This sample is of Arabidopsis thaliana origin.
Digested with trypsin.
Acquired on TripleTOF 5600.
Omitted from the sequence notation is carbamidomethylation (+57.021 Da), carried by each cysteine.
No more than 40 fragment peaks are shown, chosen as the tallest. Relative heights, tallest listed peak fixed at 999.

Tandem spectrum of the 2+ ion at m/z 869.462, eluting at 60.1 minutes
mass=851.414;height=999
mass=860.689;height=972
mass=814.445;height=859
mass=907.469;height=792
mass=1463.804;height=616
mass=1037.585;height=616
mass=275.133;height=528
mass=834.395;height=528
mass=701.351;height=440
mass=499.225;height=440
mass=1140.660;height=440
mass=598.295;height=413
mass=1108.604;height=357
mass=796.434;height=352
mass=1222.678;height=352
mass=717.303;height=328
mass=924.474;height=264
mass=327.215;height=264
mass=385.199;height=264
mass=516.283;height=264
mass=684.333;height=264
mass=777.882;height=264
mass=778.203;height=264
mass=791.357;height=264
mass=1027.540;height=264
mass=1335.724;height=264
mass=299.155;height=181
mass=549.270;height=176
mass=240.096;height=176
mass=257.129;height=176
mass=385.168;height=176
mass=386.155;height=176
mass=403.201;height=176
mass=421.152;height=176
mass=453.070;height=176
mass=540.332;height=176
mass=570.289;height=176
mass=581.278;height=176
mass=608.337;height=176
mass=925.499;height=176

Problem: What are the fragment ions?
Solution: 275.133 [y2], 403.201 [y3], 516.283 [y4], 701.351 [y6], 814.445 [y7], 1027.540 [y9], 499.225 [b5], 598.295 [b6], 924.474 [b9], 1037.585 [b10], 1108.604 [b11], 1222.678 [b12], 1335.724 [b13], 1463.804 [b14], 684.333 [y6-NH3], 581.278 [b6-NH3], 907.469 [b9-NH3]

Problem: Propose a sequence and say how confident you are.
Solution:
1) QNANAVLNVIANLQQQ (95%)

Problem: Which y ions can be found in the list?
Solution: y2, y3, y4, y6, y7 and y9.

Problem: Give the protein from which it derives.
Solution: Aspartyl protease AED3 (AED3, O04496), residues 413 to 428.

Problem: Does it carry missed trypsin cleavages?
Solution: Missed cleavages: none.

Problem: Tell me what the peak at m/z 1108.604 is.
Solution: That's b11 at m/z 1108.604, in other words the first 11 residues (QNANAVLNVIA), charge 1+.